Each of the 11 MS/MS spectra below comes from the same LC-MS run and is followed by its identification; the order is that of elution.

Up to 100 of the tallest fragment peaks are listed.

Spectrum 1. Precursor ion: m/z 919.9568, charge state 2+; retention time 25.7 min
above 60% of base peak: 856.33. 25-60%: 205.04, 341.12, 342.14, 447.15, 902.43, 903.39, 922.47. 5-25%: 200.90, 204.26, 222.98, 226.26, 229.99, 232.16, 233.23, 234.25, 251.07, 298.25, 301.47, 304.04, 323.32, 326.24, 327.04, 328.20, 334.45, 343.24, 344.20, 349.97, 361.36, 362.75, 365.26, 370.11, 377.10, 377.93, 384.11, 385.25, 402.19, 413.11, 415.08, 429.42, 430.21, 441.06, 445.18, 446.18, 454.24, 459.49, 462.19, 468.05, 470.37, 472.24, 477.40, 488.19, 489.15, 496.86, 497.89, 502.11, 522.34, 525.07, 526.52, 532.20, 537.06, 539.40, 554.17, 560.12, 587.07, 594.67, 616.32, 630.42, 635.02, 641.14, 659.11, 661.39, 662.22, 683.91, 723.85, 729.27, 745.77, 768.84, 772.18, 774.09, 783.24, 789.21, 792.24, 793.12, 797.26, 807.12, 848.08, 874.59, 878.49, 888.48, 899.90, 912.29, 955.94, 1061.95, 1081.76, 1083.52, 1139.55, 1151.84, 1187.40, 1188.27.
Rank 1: M[Oxidation]GVHIEQSSSDVVIHGK
Chance of being right: 98%
Annotated peaks:
205.04: b2
304.04: b3
341.12: y3
413.11: a4
441.06: b4
454.24: y4
554.17: b5
783.24: a7
1139.55: y11-NH3
1187.40: b11

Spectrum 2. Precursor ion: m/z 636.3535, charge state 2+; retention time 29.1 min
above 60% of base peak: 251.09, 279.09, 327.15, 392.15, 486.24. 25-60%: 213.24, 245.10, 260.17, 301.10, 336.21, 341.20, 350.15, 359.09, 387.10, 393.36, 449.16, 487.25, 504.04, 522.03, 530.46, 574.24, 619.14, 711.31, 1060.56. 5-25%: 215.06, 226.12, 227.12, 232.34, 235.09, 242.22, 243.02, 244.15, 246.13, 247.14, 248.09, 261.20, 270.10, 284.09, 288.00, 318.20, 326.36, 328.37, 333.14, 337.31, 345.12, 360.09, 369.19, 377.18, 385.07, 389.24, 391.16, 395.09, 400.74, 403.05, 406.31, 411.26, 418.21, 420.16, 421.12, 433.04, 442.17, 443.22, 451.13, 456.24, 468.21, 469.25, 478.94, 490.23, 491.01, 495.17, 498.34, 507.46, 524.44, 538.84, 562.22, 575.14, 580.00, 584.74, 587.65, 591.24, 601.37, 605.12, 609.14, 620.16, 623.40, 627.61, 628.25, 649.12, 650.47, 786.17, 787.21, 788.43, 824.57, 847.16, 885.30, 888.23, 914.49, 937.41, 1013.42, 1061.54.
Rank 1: VLATTHYPELK
Chance of being right: 98%
Annotated peaks:
213.24: b2
260.17: y2
284.09: b3
389.24: y3
468.21: b5-H2O or y4-H2O
486.24: y4 or b5
530.46: y9++
623.40: b6

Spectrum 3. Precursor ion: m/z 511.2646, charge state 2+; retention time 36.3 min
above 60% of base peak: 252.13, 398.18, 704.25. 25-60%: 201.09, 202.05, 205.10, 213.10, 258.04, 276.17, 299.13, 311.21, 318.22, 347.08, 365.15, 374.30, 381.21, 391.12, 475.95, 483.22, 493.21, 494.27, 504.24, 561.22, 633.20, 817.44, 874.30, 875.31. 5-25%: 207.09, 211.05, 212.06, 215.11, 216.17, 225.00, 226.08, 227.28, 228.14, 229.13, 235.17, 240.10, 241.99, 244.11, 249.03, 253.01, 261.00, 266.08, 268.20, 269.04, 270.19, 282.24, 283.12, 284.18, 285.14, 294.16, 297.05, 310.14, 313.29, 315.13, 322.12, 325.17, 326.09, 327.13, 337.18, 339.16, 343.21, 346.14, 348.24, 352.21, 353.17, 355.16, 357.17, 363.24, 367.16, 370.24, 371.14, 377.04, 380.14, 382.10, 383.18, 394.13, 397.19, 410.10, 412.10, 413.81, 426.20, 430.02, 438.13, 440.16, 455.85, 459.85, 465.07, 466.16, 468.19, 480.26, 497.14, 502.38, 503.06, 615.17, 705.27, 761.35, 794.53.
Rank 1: FGIAEIDEK
Chance of being right: 99%
Annotated peaks:
205.10: b2
276.17: y2
318.22: b3
371.14: b4-H2O
391.12: y3
502.38: p-H2O++
504.24: y4
633.20: y5
704.25: y6
705.27: y6 isotope
817.44: y7
874.30: y8

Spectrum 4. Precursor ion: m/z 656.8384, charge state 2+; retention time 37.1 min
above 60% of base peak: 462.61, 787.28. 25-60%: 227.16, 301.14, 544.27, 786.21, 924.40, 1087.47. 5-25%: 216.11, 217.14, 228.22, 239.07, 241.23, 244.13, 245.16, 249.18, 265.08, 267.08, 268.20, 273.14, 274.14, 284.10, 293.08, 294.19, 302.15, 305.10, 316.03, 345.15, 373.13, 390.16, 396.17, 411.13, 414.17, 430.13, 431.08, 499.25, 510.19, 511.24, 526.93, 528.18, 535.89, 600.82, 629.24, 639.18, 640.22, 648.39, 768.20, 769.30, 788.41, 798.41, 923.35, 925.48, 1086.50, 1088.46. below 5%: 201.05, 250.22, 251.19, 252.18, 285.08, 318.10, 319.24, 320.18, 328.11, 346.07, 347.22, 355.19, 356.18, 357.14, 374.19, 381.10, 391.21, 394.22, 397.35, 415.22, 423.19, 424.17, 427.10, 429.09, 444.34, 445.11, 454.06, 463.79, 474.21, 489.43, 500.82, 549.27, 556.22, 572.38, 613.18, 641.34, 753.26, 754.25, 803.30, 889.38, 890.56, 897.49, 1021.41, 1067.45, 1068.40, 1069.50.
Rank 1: LLYHEFSTFR
Chance of being right: 99%
Annotated peaks:
227.16: b2
305.10: y2-NH3
390.16: b3
391.21: b3 isotope
423.19: y3
462.61: y7++
499.25: a4
510.19: y4
640.22: y5-NH3
641.34: y5-NH3 isotope
769.30: y6-NH3
786.21: y6
803.30: b6
923.35: y7
1086.50: y8

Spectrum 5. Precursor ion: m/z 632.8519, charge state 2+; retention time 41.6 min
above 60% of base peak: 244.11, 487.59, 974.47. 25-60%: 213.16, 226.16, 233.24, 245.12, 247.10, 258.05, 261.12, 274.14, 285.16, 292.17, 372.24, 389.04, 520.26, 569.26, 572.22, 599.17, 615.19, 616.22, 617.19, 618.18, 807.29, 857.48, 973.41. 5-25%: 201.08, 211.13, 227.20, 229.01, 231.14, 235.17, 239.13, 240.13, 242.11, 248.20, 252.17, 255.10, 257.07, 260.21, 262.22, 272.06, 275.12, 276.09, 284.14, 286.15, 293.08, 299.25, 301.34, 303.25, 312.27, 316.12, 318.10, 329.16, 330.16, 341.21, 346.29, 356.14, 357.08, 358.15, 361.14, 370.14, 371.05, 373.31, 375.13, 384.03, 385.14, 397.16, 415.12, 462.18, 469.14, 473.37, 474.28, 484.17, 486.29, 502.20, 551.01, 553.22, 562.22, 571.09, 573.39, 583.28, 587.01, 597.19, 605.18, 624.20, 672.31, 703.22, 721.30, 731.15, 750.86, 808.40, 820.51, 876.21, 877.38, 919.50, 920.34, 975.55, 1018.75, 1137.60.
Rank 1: KYPGFSIDIPK
Chance of being right: 95%
Annotated peaks:
226.16: y2-H2O
244.11: y2
274.14: b2-H2O
292.17: b2
361.14: a3
372.24: b3-NH3
389.04: b3
487.59: y9++
672.31: y6
876.21: y8
973.41: y9

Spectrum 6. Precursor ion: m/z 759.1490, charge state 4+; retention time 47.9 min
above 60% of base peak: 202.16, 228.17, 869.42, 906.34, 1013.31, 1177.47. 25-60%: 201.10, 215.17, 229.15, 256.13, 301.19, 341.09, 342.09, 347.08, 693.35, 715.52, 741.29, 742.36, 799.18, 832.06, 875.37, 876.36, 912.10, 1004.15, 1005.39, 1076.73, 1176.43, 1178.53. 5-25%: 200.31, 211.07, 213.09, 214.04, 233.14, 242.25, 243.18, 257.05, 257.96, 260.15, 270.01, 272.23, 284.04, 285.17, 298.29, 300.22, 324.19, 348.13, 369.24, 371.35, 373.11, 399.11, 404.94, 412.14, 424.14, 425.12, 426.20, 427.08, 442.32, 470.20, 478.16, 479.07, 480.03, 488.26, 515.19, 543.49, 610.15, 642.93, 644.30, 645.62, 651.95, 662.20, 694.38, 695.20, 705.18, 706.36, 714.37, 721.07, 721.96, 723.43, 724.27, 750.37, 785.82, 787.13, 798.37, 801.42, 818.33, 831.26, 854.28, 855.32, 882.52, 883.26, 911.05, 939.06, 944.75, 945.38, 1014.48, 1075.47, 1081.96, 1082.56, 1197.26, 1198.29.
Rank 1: SNVQLVC[Carbamidomethyl]AHGFLHNLDRNEVIELTVR
Chance of being right: 99%
Annotated peaks:
202.16: b2
256.13: y2-H2O
301.19: b3
412.14: b4-NH3
488.26: y4
801.42: b7
869.42: y22+++
911.05: y15++
912.10: y23+++
1013.31: y17++
1197.26: y20++

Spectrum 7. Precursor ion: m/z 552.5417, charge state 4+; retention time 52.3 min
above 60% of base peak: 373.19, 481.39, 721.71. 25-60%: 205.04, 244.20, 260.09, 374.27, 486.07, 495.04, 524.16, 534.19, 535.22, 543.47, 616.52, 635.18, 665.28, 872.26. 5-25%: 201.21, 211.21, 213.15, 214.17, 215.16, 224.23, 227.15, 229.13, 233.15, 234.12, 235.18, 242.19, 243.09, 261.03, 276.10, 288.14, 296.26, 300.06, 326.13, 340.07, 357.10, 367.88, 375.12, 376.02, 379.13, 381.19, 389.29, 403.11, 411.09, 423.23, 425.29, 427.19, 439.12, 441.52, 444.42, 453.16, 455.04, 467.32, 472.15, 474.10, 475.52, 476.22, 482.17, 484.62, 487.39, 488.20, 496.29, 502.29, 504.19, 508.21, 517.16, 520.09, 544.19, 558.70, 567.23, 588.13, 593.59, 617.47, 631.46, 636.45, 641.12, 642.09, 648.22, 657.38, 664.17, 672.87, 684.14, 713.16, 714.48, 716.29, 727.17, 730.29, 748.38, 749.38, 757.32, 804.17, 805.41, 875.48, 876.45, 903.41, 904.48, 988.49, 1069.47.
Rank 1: MQLFDLPLDQLQTYKPEK
Chance of being right: 99%
Annotated peaks:
260.09: b2
276.10: y2
373.19: y3 or b3
520.09: b4
635.18: b5
664.17: y5
721.71: b12++
730.29: y12++ or b6-H2O
748.38: b6

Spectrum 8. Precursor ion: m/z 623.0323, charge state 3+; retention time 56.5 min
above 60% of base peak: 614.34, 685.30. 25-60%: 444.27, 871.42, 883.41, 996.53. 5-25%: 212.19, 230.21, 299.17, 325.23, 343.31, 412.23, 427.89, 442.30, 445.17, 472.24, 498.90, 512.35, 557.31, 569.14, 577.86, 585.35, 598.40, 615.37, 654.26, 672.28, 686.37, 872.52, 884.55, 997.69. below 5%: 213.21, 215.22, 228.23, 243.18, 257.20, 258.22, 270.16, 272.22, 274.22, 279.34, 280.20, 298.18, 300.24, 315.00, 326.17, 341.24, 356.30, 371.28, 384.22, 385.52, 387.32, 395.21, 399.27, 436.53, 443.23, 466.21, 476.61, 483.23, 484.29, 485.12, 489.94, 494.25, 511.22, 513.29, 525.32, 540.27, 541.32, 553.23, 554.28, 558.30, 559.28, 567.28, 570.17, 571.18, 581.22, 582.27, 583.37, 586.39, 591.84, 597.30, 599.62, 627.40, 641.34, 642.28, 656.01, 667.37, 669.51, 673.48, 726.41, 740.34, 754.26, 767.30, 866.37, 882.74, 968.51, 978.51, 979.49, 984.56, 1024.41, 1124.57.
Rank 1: TKLEISPNLWAGIGLVR
Chance of being right: 99%
Annotated peaks:
212.19: b2-H2O
230.21: b2
274.22: y2
325.23: b3-H2O
427.89: y8-NH3++
444.27: y4
445.17: y4 isotope
472.24: b4
540.27: y5-NH3
557.31: y5
558.30: y5 isotope
567.28: b5-H2O
585.35: b5
586.39: b5 isotope
591.84: b10++
597.30: y6-NH3
598.40: y11++
614.34: y6
615.37: y6 isotope
672.28: b6
685.30: y7
686.37: y7 isotope
871.42: y8
872.52: y8 isotope
883.41: b8
884.55: b8 isotope
978.51: b9-H2O
984.56: y9
996.53: b9
997.69: b9 isotope

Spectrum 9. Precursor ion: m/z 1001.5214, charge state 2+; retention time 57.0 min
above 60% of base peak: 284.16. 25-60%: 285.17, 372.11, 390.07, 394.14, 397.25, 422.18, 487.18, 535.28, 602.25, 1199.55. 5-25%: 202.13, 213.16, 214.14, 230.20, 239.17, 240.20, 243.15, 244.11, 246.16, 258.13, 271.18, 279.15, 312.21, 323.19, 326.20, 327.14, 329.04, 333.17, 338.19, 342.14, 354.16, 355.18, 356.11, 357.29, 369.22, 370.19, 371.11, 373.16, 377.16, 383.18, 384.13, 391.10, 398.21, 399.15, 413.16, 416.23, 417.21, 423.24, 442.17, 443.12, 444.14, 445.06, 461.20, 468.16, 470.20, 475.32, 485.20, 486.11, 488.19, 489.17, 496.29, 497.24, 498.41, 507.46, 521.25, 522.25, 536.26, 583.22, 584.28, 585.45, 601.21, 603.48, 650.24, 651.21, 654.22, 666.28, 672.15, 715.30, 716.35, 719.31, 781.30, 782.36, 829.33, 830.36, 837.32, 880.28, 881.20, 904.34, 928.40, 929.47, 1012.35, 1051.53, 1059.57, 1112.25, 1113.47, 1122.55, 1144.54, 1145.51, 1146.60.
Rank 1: [Gln->pyro-Glu]-QPNVIMLTAFGQEDVTKK
Chance of being right: 90%
Annotated peaks:
323.19: b3
394.14: a4
422.18: b4
423.24: b4 isotope
475.32: y4
535.28: b5
536.26: b5 isotope
666.28: b6
719.31: y6
880.28: b8
904.34: y8
1051.53: y9
1122.55: y10

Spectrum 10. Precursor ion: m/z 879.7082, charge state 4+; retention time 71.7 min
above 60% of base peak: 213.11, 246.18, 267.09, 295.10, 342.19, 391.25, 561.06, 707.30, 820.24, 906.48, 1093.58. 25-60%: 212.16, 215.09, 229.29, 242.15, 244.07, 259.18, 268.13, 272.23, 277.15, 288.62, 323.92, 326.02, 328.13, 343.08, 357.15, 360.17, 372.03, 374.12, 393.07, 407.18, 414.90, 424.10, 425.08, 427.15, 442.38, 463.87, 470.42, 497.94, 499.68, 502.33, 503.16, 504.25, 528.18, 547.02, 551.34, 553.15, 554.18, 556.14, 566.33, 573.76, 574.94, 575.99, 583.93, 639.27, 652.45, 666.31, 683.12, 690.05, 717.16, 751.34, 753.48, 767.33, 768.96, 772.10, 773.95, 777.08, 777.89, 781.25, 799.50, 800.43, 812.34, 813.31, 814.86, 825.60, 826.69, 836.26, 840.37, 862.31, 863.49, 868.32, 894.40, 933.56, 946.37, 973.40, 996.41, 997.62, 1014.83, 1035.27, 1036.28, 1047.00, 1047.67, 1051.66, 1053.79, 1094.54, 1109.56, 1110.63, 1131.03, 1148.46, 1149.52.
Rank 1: VRTLENVLAIYNNPVMVVGDAVIEESEGITDR
Chance of being right: 99%
Annotated peaks:
357.15: b3 or b6++
391.25: y3
442.38: a4
470.42: b4
504.25: y4
751.34: b13++
812.34: b7
906.48: y8
996.41: b9
1035.27: y9
1109.56: b10
1148.46: y10

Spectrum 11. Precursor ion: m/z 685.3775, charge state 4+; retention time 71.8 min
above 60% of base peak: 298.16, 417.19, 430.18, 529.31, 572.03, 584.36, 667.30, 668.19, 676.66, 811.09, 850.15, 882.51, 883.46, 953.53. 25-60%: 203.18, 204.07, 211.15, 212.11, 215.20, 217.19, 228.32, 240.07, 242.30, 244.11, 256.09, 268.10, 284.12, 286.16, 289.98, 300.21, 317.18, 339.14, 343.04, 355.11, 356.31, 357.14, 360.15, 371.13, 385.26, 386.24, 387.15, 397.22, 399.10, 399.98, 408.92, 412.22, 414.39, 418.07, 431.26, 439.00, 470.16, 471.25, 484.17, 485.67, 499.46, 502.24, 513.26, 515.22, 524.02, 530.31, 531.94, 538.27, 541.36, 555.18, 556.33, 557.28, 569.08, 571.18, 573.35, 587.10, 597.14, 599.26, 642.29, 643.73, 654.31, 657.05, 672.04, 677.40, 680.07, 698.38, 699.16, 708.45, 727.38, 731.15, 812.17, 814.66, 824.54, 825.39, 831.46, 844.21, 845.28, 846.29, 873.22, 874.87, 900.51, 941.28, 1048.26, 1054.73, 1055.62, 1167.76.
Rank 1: AAIVC[Carbamidomethyl]EPSLVSLAHELSFGDLVLLGK
Chance of being right: 99%
Annotated peaks:
256.09: b3
317.18: y3
355.11: b4
430.18: y4
515.22: b5
529.31: y5
642.29: y6
814.66: y8
850.15: y16++
1048.26: y20++

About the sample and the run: The biological material was derived from Bacillus subtilis subsp. subtilis NCIB 3610 = ATCC 6051 = DSM 10. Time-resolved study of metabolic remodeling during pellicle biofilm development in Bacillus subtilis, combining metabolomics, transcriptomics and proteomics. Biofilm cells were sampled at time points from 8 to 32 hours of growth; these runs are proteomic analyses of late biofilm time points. Sample conditions: strain: NCIB 3610; material: pellicle biofilm cells; time: 32 h. Peptides were generated by digestion with trypsin. Fragmentation by HCD. Expect fragment mass errors of up to 0.5 m/z.